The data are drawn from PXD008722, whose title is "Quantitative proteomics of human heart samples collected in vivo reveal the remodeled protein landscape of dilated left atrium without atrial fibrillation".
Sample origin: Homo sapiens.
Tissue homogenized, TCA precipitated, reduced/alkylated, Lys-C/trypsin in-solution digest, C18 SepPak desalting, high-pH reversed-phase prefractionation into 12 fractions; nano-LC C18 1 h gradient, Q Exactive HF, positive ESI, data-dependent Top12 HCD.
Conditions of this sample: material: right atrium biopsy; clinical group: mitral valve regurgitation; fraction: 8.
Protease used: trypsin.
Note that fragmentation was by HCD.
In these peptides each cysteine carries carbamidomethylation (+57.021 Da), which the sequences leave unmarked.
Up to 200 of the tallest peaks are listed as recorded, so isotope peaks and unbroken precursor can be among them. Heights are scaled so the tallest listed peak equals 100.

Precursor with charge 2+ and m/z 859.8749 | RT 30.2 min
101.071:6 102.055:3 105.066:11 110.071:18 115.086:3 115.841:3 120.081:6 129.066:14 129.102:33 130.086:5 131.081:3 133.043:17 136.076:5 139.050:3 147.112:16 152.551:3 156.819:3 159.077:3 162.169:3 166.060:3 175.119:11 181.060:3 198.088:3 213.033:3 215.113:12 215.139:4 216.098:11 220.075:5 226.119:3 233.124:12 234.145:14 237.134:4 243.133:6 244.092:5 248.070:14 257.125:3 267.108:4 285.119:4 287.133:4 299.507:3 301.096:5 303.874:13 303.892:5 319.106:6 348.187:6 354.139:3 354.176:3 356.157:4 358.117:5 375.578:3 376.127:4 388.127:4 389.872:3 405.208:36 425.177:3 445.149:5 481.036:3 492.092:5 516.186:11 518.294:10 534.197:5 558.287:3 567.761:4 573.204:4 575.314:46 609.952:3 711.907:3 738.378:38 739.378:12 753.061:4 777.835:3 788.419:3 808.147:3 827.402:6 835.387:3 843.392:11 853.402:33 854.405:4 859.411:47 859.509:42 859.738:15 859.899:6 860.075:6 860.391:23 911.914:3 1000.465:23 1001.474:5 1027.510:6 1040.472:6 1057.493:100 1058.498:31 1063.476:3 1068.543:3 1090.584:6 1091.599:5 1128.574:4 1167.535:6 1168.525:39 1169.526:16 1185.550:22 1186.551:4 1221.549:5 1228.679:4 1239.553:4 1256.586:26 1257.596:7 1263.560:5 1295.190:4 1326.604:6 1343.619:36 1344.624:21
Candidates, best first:
- GASCSAQGFDYGLGNSK, 99%
Mods: only the fixed ones; Molecular formula: C71H107N21O27S; Mass error: -0.8 ppm; Cleavages seen: 15 of 16; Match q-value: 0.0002; From protein: E3 ubiquitin-protein ligase MYCBP2 (MYCBP2, O75592); Location: 2697-2713; Species: Homo sapiens; Measured neutral mass: 1717.735 Da
What each peak is: 101.071 -> a2; 120.081 -> imm. F; 129.066 -> b2; 129.102 -> y1-18; 130.086 -> y1-17; 131.081 -> internal AS-28; 133.043 -> imm. C(cam); 136.076 -> imm. Y; 147.112 -> y1; 159.077 -> internal AS; 198.088 -> b3-18; 216.098 -> b3; 220.075 -> internal SC-28; 234.145 -> y2; 248.070 -> internal SC; 257.125 -> internal AQG; 287.133 -> internal SAQ; 301.096 -> internal ASC-18; 319.106 -> internal ASC; 348.187 -> y3; 358.117 -> b4-18; 376.127 -> b4; 405.208 -> y4; 445.149 -> b5-18; 516.186 -> b6-18; 518.294 -> y5; 534.197 -> b6; 558.287 -> y6-17; 575.314 -> y6; 738.378 -> y7; 739.378 -> y7 isotope; 835.387 -> y8-18; 853.402 -> y8; 854.405 -> y8 isotope; 1000.465 -> y9; 1001.474 -> y9 isotope; 1040.472 -> y10-17; 1057.493 -> y10; 1058.498 -> y10 isotope; 1167.535 -> y11-18; 1168.525 -> y11-17; 1169.526 -> y11-17 isotope; 1185.550 -> y11; 1186.551 -> y11 isotope; 1239.553 -> y12-17; 1256.586 -> y12; 1257.596 -> y12 isotope; 1326.604 -> y13-17; 1343.619 -> y13; 1344.624 -> y13 isotope